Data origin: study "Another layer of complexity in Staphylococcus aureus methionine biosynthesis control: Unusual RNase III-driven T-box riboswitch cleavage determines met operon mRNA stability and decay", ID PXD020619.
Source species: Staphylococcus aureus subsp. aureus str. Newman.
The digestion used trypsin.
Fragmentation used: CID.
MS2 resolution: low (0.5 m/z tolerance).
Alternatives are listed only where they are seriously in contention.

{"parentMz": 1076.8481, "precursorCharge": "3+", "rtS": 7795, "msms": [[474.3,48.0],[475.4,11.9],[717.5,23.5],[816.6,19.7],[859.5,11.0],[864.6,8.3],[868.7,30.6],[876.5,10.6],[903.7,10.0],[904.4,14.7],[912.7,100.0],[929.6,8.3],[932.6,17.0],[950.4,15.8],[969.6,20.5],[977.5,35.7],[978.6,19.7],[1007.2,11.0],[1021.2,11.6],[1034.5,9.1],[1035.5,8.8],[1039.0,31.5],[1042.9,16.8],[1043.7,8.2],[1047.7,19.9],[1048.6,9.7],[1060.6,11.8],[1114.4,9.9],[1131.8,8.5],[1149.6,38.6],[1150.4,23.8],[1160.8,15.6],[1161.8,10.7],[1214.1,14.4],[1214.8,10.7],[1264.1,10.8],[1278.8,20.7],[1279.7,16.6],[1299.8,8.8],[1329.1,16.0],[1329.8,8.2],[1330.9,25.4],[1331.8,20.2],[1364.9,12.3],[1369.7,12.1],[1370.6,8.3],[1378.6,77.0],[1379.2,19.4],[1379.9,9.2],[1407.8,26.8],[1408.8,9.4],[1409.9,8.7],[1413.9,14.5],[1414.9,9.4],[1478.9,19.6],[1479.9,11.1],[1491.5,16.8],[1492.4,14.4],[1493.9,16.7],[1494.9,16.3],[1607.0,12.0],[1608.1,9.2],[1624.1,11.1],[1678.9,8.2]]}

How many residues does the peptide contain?
Length: 28 residues.

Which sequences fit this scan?
1) DTDRDNFLTAEEAKEYGLIDEVMVPETK (high, 99%)

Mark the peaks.
m/z 474.3: y4
m/z 475.4: y4 M+1
m/z 717.5: b6
m/z 859.5: b15-H2O++
m/z 864.6: b7
m/z 868.7: b15++
m/z 932.6: y8
m/z 950.4: b16++
m/z 969.6: b17-H2O++
m/z 977.5: b8
m/z 1039.0: y27+++
m/z 1047.7: y9
m/z 1048.6: y9 M+1
m/z 1060.6: b9-H2O
m/z 1160.8: y10
m/z 1161.8: y10 M+1
m/z 1278.8: b11
m/z 1279.7: b11 M+1
m/z 1329.1: b23++
m/z 1330.9: y12
m/z 1331.8: y12 M+1
m/z 1378.6: b24++
m/z 1407.8: b12
m/z 1408.8: b12 M+1
m/z 1478.9: b13
m/z 1479.9: b13 M+1
m/z 1491.5: b26++
m/z 1493.9: y13
m/z 1494.9: y13 M+1
m/z 1607.0: b14
m/z 1608.1: b14 M+1

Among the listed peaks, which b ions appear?
b6, b7, b8, b11, b12, b13, b14, b15, b16, b23, b24 and b26.

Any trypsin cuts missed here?
2 missed: after R4 and K14.

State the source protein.
ATP-dependent Clp protease proteolytic subunit (clpP, A6QF76), residues 168 to 195.